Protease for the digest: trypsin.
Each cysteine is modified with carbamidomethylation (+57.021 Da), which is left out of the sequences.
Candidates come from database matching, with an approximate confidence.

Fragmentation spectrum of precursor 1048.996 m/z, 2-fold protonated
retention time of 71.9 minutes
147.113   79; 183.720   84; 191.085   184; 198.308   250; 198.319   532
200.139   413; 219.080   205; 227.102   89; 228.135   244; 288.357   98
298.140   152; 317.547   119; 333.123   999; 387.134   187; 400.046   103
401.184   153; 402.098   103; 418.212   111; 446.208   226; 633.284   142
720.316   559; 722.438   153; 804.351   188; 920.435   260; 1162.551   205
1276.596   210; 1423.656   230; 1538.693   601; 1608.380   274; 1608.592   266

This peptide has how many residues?
Number of residues: 18.

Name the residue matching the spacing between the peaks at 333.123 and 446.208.
The difference is 113.085, which corresponds to leucine or isoleucine (L/I), residue mass 113.084.

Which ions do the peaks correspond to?
mz,ion
333.123,b3
1538.693,y13
720.316,y6
200.139,internal-NI-CO
920.435,y8
228.135,internal-NI
1423.656,y12
446.208,b4
1276.596,y11
1162.551,y10
219.080,b2
804.351,b7-NH3
191.085,a2
633.284,y5
418.212,a4
147.113,y1

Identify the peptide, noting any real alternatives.
SMNILDFNIESISNEENK
Confidence: near certain

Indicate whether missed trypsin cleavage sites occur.
Missed cleavages: none.